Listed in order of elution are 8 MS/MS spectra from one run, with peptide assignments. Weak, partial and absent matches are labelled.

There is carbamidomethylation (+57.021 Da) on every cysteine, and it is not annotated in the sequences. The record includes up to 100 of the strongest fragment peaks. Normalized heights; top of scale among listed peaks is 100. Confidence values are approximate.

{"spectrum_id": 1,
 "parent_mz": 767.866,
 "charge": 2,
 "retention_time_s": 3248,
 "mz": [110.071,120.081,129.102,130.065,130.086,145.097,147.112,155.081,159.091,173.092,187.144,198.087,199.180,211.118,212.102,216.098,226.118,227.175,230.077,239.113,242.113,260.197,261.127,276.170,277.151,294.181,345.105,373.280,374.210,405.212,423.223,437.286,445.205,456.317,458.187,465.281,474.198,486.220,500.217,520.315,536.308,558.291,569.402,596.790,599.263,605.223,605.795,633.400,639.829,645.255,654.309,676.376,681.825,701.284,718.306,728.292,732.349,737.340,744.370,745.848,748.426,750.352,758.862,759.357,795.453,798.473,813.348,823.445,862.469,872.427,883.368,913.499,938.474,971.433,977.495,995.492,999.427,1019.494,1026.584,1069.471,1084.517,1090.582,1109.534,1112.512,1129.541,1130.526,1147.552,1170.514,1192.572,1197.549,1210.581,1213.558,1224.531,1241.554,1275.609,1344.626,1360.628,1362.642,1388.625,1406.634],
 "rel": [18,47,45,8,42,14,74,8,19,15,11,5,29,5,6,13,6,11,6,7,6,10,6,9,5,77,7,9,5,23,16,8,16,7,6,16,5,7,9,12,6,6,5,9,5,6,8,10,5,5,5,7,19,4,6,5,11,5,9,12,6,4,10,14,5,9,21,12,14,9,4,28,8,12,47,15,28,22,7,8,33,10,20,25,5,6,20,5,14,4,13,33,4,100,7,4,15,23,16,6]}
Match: not identified
Precursor neutral mass: 1533.717 Da

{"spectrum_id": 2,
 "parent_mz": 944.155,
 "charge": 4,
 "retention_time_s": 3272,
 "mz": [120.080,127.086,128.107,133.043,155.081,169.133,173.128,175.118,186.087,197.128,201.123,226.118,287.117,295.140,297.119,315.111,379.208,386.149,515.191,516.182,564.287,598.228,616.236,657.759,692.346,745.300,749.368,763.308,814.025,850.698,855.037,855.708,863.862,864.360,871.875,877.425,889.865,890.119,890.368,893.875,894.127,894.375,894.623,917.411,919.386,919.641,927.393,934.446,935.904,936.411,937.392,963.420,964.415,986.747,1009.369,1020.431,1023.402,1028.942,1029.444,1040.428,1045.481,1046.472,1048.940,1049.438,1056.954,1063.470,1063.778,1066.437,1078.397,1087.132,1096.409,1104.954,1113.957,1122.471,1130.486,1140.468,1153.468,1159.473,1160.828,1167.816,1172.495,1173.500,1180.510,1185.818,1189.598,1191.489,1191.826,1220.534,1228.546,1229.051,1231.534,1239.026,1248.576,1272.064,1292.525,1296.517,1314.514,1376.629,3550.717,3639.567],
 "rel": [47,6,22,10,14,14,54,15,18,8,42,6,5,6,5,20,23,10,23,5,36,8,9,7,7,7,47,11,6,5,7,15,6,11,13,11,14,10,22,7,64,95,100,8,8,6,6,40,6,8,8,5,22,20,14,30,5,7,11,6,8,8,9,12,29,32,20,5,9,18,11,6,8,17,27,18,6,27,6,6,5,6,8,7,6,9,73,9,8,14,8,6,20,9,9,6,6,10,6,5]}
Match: VTPGCAETFMDSP[+15.9949]VFGQ[+0.9840]GQGQEQGQ[+0.9840]GQGQGQGQGFR (prob. 10%) or VTPGCAETFM[+15.9949]DSPVFGQGQGQ[+0.9840]EQGQ[+0.9840]GQGQGQGQGFR (prob. 10%) or VTPGCAETFM[+15.9949]DSPVFGQGQ[+0.9840]GQEQGQ[+0.9840]GQGQGQGQGFR (prob. 10%) or VTPGCAETFM[+15.9949]DSPVFGQGQGQEQ[+0.9840]GQ[+0.9840]GQGQGQGQGFR (prob. 10%)
The site of the modification is ambiguous.
Precursor neutral mass: 3772.591 Da
Identified fragments (first sequence): 175.118: y1 +R | 379.208: y3 +GF | 564.287: y5 +GQ | 692.346: y6 +Q | 749.368: y7 +G | 877.425: y8 +Q | 934.446: y9 +G | 1248.576: y12 +Q[+0.9840]GQ | 894.127: y34^4+ | 919.386: y35^4+ +T | 201.123: b2 +VT | 963.420: b9 | 1296.517: b12 +MDS | 1045.481: y10-NH3 | 1231.534: y12-NH3 | 173.128: a2 | 315.111: int PGC | 386.149: int PGCA | 515.191: int PGCAE | 616.236: int PGCAET | 120.080: imm(F) | 133.043: imm(C(cam)) | 894.375: y34^4+ isotope | 894.623: y34^4+ 2nd isotope | 919.641: y35^4+ isotope

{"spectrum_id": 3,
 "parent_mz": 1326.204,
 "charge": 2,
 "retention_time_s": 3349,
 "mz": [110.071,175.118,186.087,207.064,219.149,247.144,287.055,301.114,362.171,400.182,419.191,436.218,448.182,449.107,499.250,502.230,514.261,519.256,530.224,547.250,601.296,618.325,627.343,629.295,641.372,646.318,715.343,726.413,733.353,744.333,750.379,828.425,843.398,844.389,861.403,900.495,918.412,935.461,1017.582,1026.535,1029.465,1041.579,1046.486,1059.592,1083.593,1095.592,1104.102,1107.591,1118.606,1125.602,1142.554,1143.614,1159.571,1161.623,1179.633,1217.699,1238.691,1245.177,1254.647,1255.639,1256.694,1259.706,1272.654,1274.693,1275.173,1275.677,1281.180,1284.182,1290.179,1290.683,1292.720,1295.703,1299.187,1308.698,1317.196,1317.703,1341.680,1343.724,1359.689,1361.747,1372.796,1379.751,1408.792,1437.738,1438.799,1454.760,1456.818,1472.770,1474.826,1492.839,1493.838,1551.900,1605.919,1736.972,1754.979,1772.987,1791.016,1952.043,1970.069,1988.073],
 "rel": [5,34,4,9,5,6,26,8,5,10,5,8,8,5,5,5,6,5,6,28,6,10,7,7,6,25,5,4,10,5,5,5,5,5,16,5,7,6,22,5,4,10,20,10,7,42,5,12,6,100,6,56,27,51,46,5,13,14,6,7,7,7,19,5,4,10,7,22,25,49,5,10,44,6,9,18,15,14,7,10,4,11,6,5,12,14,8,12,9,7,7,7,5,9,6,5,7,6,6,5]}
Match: VFDGQVSQGQLLSIPQGFSVVK[+162.0528]R (prob. 70%)
Precursor neutral mass: 2650.393 Da
Identified fragments: 175.118: y1 +R | 1179.633: y9 | 1292.720: y10 +I | 1379.751: y11 +S | 1492.839: y12 +L | 1605.919: y13 +L | 247.144: b2 +VF | 362.171: b3 +D | 419.191: b4 +G | 547.250: b5 +Q | 646.318: b6 +V | 733.353: b7 +S | 861.403: b8 +Q | 1046.486: b10 +GQ | 1159.571: b11 +L | 1272.654: b12 +L | 1359.689: b13 +S | 1472.770: b14 +I | 1161.623: y9-H2O | 1361.747: y11-H2O | 1474.826: y12-H2O | 1772.987: y15-H2O | 1988.073: y17-H2O | 530.224: b5-NH3 | 629.295: b6-NH3 | 715.343: b7-H2O | 843.398: b8-H2O | 844.389: b8-NH3 | 1029.465: b10-NH3 | 1142.554: b11-NH3 | 1254.647: b12-H2O | 1255.639: b12-NH3 | 1341.680: b13-H2O | 1454.760: b14-H2O | 219.149: a2 | 519.256: a5 | 618.325: a6 | 1317.196: precursor-H2O^2+ | 1317.703: precursor-NH3^2+ | 186.087: int GQ | 301.114: int DGQ | 400.182: int DGQV | 448.182: int FDGQ | 1493.838: y12 isotope

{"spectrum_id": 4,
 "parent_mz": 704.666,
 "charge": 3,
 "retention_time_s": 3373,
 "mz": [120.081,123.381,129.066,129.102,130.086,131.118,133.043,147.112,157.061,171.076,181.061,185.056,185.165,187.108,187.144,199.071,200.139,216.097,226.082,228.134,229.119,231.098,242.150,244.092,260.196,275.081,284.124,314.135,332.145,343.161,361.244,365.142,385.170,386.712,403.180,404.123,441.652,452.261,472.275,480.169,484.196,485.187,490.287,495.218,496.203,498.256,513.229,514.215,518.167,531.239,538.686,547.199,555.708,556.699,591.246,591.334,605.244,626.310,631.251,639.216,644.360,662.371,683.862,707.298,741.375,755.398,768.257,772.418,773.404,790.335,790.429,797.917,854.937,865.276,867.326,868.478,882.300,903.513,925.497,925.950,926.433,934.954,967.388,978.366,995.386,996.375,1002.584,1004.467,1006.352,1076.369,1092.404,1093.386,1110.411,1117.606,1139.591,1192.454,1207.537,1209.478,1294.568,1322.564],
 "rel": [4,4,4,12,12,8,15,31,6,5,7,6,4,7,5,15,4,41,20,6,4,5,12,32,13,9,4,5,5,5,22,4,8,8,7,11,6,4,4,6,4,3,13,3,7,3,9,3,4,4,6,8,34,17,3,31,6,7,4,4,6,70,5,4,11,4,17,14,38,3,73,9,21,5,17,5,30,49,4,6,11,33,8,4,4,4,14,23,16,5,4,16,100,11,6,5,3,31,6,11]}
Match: NECNLDNLDVLQATETIK + a sodium ion in place of a proton (+21.982 Da) (site open) (prob. 90%)
Precursor neutral mass: 2110.976 Da
Identified fragments: 147.112: y1 +K | 260.196: y2 +I | 361.244: y3 +T | 490.287: y4 +E | 591.334: y5 +T | 662.371: y6 +A | 790.429: y7 +Q | 903.513: y8 +L | 452.261: y8^2+ | 1002.584: y9 +V | 1117.606: y10 +D | 741.375: y13^2+ +D[+21.9819]NL | 797.917: y14^2+ +L | 854.937: y15^2+ +N | 934.954: y16^2+ +C | 244.092: b2 +NE | 404.123: b3 +C | 518.167: b4 +N | 631.251: b5 +L | 768.257: b6 +D[+21.9819] | 882.300: b7 +N | 995.386: b8 +L | 1110.411: b9 +D | 1209.478: b10 +V | 1322.564: b11 +L | 129.102: y1-H2O | 130.086: y1-NH3 | 472.275: y4-H2O | 644.360: y6-H2O | 772.418: y7-H2O | 773.404: y7-NH3 | 386.712: y7-H2O^2+ | 925.950: y16-H2O^2+ | 926.433: y16-NH3^2+ | 226.082: b2-H2O | 865.276: b7-NH3 | 978.366: b8-NH3 | 1092.404: b9-H2O | 1093.386: b9-NH3 | 1192.454: b10-NH3 | 216.097: a2 | 967.388: a8 | 1294.568: a11 | 200.139: int NL-CO | 228.134: int NL | 229.119: int LD | 231.098: int TE | 242.150: int LQ | 275.081: int CN | 314.135: int TET-H2O | 332.145: int TET | 343.161: int NLD | 365.142: int NLD[+21.9819] | 403.180: int ATET | 480.169: int D[+21.9819]NLD | 133.043: imm(C(cam))

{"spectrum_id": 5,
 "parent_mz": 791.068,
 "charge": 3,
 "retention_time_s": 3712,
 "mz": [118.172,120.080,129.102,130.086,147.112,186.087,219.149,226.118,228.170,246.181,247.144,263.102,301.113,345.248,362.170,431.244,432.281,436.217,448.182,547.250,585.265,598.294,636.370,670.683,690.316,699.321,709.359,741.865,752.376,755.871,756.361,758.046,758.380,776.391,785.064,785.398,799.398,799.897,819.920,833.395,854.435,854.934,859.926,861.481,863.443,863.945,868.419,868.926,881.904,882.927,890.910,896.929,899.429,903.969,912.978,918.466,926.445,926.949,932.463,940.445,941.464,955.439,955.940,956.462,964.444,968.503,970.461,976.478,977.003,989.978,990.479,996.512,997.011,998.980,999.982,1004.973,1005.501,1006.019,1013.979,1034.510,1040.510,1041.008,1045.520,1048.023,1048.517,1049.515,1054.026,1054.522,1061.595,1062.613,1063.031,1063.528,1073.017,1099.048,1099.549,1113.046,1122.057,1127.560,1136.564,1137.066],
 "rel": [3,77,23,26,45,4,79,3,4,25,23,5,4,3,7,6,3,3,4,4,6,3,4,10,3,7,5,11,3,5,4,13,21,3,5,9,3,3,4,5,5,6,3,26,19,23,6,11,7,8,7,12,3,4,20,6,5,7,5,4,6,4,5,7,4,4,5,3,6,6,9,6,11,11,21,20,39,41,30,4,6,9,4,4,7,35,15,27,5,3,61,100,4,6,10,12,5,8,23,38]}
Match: no reliable match
Precursor neutral mass: 2370.182 Da

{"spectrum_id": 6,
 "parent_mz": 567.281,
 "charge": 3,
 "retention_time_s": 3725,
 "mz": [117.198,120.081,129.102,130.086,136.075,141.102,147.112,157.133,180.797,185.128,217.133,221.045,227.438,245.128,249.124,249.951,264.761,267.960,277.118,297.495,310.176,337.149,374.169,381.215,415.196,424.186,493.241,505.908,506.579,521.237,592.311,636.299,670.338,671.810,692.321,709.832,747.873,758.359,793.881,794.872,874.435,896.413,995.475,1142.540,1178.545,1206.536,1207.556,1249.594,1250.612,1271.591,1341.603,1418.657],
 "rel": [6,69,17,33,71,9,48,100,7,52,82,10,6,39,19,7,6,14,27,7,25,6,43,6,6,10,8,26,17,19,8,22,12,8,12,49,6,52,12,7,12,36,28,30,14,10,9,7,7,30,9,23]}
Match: not identified
Precursor neutral mass: 1698.821 Da

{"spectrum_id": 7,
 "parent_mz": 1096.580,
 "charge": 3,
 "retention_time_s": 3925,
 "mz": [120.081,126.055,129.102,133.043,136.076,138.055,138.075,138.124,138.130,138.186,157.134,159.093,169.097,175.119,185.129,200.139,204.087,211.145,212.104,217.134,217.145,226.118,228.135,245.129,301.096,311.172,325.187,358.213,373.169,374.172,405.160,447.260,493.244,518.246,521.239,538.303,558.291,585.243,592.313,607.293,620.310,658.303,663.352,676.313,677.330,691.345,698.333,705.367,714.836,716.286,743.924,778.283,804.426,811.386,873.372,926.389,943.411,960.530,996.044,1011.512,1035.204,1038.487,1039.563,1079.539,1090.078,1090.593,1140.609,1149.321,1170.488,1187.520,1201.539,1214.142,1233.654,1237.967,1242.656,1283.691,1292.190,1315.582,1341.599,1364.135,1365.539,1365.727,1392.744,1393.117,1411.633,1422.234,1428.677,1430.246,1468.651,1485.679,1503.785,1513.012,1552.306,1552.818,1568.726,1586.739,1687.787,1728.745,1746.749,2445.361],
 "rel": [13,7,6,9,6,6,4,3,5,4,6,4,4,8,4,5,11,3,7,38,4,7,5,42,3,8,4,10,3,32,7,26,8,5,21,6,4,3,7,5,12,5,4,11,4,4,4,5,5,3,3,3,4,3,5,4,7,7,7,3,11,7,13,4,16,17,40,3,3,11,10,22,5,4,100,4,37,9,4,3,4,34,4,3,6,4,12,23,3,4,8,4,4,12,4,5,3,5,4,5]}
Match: IAPFEFVGFTTSAYK[+27.9949]NRPQFLVGSNSLLR (prob. 75%)
Precursor neutral mass: 3286.718 Da
Identified fragments: 175.119: y1 +R | 743.924: y13^2+ | 960.530: y16^2+ +YK[+27.9949]N | 996.044: y17^2+ +A | 1039.563: y18^2+ +S | 1090.078: y19^2+ +T | 1140.609: y20^2+ +T | 1214.142: y21^2+ +F | 1242.656: y22^2+ +G | 1292.190: y23^2+ +V | 1365.727: y24^2+ +F | 1430.246: y25^2+ +E | 1503.785: y26^2+ +F | 1552.306: y27^2+ +P | 1035.204: y27^3+ | 185.129: b2 +IA | 558.291: b5 +PFE | 705.367: b6 +F | 804.426: b7 +V | 1233.654: y22-H2O^2+ | 1283.691: y23-NH3^2+ | 157.134: a2 | 169.097: int AP | 217.134: int PF-CO | 226.118: int PQ | 245.129: int PF | 374.172: int PFE | 521.239: int PFEF | 620.310: int PFEFV | 677.330: int PFEFVG | 120.081: imm(F) | 136.076: imm(Y) | 1552.818: y27^2+ isotope

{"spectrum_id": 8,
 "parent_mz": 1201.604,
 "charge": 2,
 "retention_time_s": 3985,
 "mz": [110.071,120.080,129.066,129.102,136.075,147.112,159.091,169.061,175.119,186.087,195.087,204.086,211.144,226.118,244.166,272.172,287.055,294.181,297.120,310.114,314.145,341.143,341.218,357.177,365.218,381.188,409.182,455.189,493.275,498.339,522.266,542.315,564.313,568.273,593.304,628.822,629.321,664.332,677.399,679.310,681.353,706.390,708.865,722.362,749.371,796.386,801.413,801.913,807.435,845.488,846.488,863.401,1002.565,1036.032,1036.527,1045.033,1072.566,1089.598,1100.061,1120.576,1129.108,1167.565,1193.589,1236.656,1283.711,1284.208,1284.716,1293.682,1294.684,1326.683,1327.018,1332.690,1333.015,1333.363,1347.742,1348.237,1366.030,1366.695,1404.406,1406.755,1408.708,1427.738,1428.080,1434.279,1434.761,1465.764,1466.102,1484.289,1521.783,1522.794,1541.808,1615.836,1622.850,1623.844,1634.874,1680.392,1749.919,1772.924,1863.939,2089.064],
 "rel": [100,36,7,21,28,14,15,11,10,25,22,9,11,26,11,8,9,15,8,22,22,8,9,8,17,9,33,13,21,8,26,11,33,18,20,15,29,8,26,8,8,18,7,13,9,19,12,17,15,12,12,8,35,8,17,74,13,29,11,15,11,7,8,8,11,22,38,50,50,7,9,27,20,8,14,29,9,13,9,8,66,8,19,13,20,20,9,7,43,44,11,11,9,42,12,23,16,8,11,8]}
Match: GQQPQNN[+0.9840]ILN[+0.9840]GFSPEVLAQAFK (prob. 75%) or GQQPQN[+0.9840]NILN[+0.9840]GFSPEVLAQAFK (prob. 20%)
The site of the modification is ambiguous.
Precursor neutral mass: 2401.193 Da
Identified fragments (first sequence): 147.112: y1 +K | 294.181: y2 +F | 365.218: y3 +A | 493.275: y4 +Q | 564.313: y5 +A | 677.399: y6 +L | 1002.565: y9 +PEV | 1089.598: y10 +S | 1236.656: y11 +F | 1293.682: y12 +G | 1408.708: y13 +N[+0.9840] | 1521.783: y14 +L | 1634.874: y15 +I | 1749.919: y16 +N[+0.9840] | 1863.939: y17 +N | 2089.064: y19 +PQ | 1045.033: y19^2+ | 186.087: b2 +GQ | 314.145: b3 +Q | 129.102: y1-H2O | 1072.566: y10-NH3 | 1036.032: y19-H2O^2+ | 1036.527: y19-NH3^2+ | 1100.061: y20-H2O^2+ | 169.061: b2-NH3 | 297.120: b3-NH3 | 863.401: b8-H2O | 455.189: int PQNN[+0.9840] | 568.273: int PQNN[+0.9840]I | 681.353: int PQNN[+0.9840]IL | 120.080: imm(F) | 1294.684: y12 isotope | 1522.794: y14 isotope

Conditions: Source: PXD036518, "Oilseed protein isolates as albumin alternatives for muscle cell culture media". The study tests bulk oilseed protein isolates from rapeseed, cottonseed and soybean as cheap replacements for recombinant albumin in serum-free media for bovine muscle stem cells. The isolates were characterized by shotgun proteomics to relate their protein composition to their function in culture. The sample: organism: Brassica napus; material: rapeseed protein isolate; extract: alkaline extraction, acid precipitation, soluble at pH 7.2, ultrafiltration 3 kDa. For digestion, trypsin was used. Fragmentation by HCD; spectra measured on Orbitrap Exploris 480.